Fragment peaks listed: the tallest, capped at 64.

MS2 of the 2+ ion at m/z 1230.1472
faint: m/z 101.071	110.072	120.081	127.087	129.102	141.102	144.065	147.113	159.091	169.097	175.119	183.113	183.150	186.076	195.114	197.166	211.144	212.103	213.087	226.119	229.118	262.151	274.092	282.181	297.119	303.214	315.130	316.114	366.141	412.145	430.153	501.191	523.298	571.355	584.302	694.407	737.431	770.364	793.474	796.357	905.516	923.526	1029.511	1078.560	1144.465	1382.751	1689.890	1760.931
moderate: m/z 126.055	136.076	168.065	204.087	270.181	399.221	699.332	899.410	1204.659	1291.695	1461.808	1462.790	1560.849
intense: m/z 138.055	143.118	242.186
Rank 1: [+57.0215]-IVEGQDAEVGLSPWQVMLFRK (more likely than not)
Precursor neutral mass: 2458.280 Da
Peak assignments:
  143.12 a1
  242.19 a2
  270.18 b2
  1204.66 y9
  1461.81 y12
  1291.70 y10
  399.22 b3
  699.33 b6
  1560.85 y13
  899.41 b8
  770.36 b7
  694.41 y5
  129.10 y1-H2O
  584.30 b5
  120.08 imm. F
  430.15 internal-EGQD
  297.12 internal-EGQ-H2O
  315.13 internal-EGQ
  793.47 y6
  303.21 y2
  101.07 imm. Q
  1760.93 y15
  1689.89 y14
  229.12 internal-VE
  316.11 internal-DAE
  147.11 y1
  159.09 imm. W

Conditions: Organisms in this study: Homo sapiens and Mus musculus. Recorded for this sample: strain: Pan02 (pancreatic cancer cell line); material: exosomes from cell culture supernatant; extract: sequential ultracentrifugation, tryptic digest. Proteins were subjected to digestion with trypsin. Fragmentation | HCD.